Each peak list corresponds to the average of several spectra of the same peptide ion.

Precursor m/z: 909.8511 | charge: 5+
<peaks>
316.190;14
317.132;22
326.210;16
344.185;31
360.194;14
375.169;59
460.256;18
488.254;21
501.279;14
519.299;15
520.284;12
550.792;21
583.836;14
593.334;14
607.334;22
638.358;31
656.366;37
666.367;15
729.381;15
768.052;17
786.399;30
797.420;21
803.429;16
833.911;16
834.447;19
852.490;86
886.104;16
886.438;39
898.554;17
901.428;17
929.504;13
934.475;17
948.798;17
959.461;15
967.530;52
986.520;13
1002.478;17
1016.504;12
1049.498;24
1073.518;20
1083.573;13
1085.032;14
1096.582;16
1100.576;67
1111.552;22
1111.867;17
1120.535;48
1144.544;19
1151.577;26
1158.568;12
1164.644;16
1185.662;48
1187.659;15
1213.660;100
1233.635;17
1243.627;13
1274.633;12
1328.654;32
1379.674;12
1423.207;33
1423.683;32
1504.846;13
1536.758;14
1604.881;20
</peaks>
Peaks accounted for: {"b11": 1213.660, "b10": 1100.576, "a11": 1185.662, "y9": 1120.535, "y22+++ isotope": 886.438, "b25-NH3++": 1423.207, "y22++": 1328.654, "y6-NH3": 786.399, "y8": 1049.498, "b11++": 607.334, "b3": 317.132, "y28+++": 1111.552, "b10++": 550.792, "int(NLPY)": 488.254, "y24+++": 948.798, "y7": 934.475, "y10": 1233.635, "y6": 803.429, "y22+++": 886.104, "y4": 519.299, "y16++": 959.461, "y5": 666.367, "y26++": 1536.758, "b8": 929.504, "b9": 986.520}
Assignment: MGQPLRVFGNLPYN[+0.9840]ISTPLMFHLFSYTDAIADMHFMLQK (prob. 0.90)
Modified residues: deamidation on N14 | Chemical formula: C210H314N50O55S4 | Share of listed intensity explained: 46% | Backbone bonds with an ion: 16 of 38 | From protein: Ribosomal RNA small subunit methyltransferase A (rsmA, P06992) | Residues: 104-142 | Species: Escherichia coli

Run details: The material is from Escherichia coli. Frag. method: HCD.